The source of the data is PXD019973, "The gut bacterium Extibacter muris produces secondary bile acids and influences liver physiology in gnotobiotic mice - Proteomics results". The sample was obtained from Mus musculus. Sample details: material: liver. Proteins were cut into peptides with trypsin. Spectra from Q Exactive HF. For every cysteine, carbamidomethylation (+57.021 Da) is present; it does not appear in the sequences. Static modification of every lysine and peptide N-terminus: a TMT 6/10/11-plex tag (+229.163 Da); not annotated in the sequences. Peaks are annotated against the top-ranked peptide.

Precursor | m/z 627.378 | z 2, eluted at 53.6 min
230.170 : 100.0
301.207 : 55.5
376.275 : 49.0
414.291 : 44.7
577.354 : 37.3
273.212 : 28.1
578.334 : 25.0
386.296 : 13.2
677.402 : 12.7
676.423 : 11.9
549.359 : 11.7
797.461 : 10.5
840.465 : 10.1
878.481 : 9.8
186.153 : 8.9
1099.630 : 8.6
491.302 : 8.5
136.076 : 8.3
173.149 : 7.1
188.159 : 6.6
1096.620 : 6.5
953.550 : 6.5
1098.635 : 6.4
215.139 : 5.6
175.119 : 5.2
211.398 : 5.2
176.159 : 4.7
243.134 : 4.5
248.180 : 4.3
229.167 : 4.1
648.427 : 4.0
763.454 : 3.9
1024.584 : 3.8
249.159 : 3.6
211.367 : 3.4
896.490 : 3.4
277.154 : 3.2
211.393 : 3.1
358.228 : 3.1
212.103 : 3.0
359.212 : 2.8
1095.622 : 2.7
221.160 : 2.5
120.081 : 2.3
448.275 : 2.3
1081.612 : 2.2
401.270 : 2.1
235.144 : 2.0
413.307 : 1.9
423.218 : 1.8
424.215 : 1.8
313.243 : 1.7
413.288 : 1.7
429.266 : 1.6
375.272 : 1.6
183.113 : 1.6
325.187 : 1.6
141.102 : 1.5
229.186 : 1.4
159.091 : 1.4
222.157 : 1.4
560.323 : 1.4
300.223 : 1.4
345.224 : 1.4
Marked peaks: y1 +K (376.275), y2 +D (491.302), y3 +S (578.334), y4 +V (677.402), y5 +Y (840.465), y6 +L (953.550), b1 +A (301.207), b2 +L (414.291), b3 +Y (577.354), b4 +V (676.423), b5 +S (763.454), b6 +D (878.481), y3-H2O (560.323), a1 (273.212), a2 (386.296), a3 (549.359), a4 (648.427), int. LY-CO (249.159), int. LY (277.154), imm Y (136.076), tag ion (230.170)
Candidates:
1) ALYVSDK (prob. 0.99)
Chemical formula: C52[13C]8H98N10[15N]2O16
Theoretical neutral mass: 1252.7433 Da
Share of listed intensity explained: 75%
Cleavages seen: 6 of 6
Species: Mus musculus
Measured neutral mass: 1252.741 Da